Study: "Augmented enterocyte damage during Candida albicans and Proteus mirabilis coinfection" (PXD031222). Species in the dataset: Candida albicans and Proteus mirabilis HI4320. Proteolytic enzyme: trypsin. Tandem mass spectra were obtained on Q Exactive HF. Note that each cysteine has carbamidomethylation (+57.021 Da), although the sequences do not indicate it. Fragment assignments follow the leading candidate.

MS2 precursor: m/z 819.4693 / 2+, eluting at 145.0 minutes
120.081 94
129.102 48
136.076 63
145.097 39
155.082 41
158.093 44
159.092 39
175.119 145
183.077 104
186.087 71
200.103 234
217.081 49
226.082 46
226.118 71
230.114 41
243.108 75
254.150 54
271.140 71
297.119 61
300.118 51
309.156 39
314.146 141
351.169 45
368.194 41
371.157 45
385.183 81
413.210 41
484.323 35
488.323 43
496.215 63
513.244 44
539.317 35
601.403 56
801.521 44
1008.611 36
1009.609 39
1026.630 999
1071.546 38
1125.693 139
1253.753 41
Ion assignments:
* 175.119 = y1 +R
* 488.323 = y4 +SLL
* 601.403 = y5 +L
* 801.521 = y7 +TV
* 1026.630 = y9 +PQ
* 1125.693 = y10 +V
* 1253.753 = y11 +Q
* 200.103 = b2 +AQ
* 271.140 = b3 +A
* 385.183 = b4 +N
* 513.244 = b5 +Q
* 158.093 = y1-NH3
* 1008.611 = y9-H2O
* 1009.609 = y9-NH3
* 183.077 = b2-NH3
* 496.215 = b5-NH3
* 186.087 = int(AN)
* 226.118 = int(PQ)
* 230.114 = int(QT)
* 243.108 = int(NQ)
* 314.146 = int(QAN)
* 539.317 = int(PQTVL)
Top hit: AQANQVPQTVLSLLR (prob. 99%)
Mods: none | Elemental formula: C71H124N22O22 | Calculated monoisotopic mass: 1636.9261 Da | Share of listed intensity explained: 75% | Cleavages seen: 9 of 14 | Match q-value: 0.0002 | Residues the ladder does not order: A1-Q2, P7-Q8, T9-V10, S12-L14